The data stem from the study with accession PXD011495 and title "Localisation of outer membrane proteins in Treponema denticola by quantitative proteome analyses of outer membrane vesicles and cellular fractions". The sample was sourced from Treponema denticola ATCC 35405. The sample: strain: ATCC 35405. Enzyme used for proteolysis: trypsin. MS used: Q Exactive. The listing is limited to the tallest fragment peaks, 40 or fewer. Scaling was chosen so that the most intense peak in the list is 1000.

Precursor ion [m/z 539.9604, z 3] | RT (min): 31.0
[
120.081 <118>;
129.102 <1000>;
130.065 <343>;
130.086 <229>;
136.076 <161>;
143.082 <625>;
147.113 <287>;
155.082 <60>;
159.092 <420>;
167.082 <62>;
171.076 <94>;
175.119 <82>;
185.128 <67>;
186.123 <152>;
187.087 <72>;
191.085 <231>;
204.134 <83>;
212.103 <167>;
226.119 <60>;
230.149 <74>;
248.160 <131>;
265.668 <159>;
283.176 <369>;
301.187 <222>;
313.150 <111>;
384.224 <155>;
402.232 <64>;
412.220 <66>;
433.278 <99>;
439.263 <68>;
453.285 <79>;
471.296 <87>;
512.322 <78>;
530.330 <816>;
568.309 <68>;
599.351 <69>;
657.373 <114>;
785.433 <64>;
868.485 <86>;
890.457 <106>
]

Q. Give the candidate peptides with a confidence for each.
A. KALGTWAGSTDPGKTK
Confidence in the match: 99%

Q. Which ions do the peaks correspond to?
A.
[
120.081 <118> unknown;
129.102 <1000> y1-H2O;
130.065 <343> unknown;
130.086 <229> y1-NH3;
136.076 <161> unknown;
143.082 <625> unknown;
147.113 <287> y1;
155.082 <60> unknown;
159.092 <420> imm W;
167.082 <62> unknown;
171.076 <94> unknown;
175.119 <82> unknown;
185.128 <67> unknown;
186.123 <152> unknown;
187.087 <72> unknown;
191.085 <231> unknown;
204.134 <83> unknown;
212.103 <167> unknown;
226.119 <60> unknown;
230.149 <74> y2-H2O;
248.160 <131> y2;
265.668 <159> y5^2;
283.176 <369> int PGK;
301.187 <222> unknown;
313.150 <111> unknown;
384.224 <155> int PGKT;
402.232 <64> unknown;
412.220 <66> unknown;
433.278 <99> y4;
439.263 <68> unknown;
453.285 <79> b5-H2O;
471.296 <87> b5;
512.322 <78> y5-H2O;
530.330 <816> y5;
568.309 <68> unknown;
599.351 <69> unknown;
657.373 <114> b6;
785.433 <64> b8;
868.485 <86> unknown;
890.457 <106> y9
]

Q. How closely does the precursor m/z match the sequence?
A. Calculated m/z 539.9580 implies an error of +4.4 ppm.